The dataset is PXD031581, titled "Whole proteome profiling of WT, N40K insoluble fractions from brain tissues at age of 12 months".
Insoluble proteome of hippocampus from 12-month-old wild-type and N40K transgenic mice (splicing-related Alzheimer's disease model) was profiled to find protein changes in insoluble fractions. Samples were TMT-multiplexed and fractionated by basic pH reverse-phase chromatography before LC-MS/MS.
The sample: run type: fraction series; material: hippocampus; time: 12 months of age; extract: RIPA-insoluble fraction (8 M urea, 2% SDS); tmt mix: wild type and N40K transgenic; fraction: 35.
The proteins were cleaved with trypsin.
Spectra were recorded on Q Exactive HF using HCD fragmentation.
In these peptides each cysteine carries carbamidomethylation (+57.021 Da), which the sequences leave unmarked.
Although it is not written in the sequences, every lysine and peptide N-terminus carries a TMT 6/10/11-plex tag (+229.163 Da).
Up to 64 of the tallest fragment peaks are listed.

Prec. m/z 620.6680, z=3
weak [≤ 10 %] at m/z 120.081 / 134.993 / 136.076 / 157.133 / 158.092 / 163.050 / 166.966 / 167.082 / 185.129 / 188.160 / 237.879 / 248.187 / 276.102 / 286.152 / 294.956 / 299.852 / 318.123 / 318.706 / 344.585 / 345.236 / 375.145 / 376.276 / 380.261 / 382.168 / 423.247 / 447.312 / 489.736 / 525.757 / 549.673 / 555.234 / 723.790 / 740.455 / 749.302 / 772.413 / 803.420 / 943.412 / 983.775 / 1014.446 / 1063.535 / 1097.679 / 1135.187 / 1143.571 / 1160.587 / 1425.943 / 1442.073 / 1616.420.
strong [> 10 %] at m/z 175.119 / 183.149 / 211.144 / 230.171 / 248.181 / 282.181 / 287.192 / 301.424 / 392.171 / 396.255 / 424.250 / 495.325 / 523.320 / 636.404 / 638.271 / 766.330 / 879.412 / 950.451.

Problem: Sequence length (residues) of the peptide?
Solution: 14 residues in total.

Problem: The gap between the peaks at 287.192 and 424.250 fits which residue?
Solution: Gap of 137.058 observed, consistent with residue mass 137.059 for histidine (H).

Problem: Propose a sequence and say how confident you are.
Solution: GHVLPLALQM(+15.99)YGCR
Probability correct: 0.99

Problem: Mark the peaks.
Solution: y1 (175.119), y3 (392.171), y4 (555.234), y7 (943.412), y8 (1014.446), b1 (287.192), b2 (424.250), b3 (523.320), b4 (636.404), b4++ (318.706), y1-NH3 (158.092), y2-NH3 (318.123), y3-NH3 (375.145), y5-CH4SO (638.271), y6-CH4SO (766.330), y7-CH4SO (879.412), y8-CH4SO (950.451), y9-CH4SO (1063.535), y10-CH4SO (1160.587), a2 (396.255), a3 (495.325), int. LA-CO (157.133), int. LP-CO (183.149), int. LA (185.129), int. LP (211.144), int. QM(+15.99) (276.102), int. PLA (282.181), immonium Y (136.076), intact tag (230.171)

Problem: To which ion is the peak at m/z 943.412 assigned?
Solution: At m/z 943.412: y7, corresponding to the last 7 residues (LQMYGCR), charge 1+.

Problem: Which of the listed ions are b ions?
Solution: b1, b2, b3 and b4.

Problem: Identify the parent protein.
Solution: Pumilio homolog 2 (Pum2, Q80U58), residues 801 to 814.

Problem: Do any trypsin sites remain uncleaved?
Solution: No missed cleavages.